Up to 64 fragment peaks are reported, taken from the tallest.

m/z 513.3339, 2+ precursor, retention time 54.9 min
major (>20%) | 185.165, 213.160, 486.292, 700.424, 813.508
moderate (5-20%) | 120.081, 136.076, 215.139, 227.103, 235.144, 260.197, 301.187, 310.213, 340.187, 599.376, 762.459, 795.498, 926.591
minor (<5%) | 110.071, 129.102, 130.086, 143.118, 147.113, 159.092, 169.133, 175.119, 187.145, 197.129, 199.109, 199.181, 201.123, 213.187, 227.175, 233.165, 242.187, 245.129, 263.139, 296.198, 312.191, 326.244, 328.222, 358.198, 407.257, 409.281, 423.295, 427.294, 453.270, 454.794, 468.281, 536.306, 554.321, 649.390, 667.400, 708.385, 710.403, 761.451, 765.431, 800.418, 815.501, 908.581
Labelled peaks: y1 +K 147.113; y2 +I 260.197; y4 +PE 486.292; y5 +I 599.376; y6 +T 700.424; y7 +L 813.508; y7++ 407.257; y8 +I 926.591; b2 +VI 213.160; b3 +L 326.244; b4 +T 427.294; y1-H2O 129.102; y1-NH3 130.086; y2-H2O 242.187; y4-H2O 468.281; y7-H2O 795.498; y8-H2O 908.581; y8-H2O++ 454.794; b4-H2O 409.281; a2 185.165; int LT-CO 187.145; int LT-H2O 197.129; int PE-CO 199.109; int IL-CO 199.181; int LT 215.139; int PE 227.103; int IL 227.175; int ILT-H2O 310.213; int TIP 312.191; int ILT 328.222; int IPE 340.187; int IPEI 453.270
First choice: VILTIPEIK
Estimated probability: 99%
Alternative assignments: none in contention
Modified residues: none; Monoisotopic mass: 1024.6532 Da; Error: +0.0 ppm; Order taken from the database: P6-E7

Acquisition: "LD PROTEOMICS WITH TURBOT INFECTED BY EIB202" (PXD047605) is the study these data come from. organism=Scophthalmus maximus. Recorded for this sample: material: liver lipid droplets; time: 48 hours post-injection; treatment: PBS injection (control). Proteins were digested with trypsin. Instrument and fragmentation method: Q Exactive HF, HCD.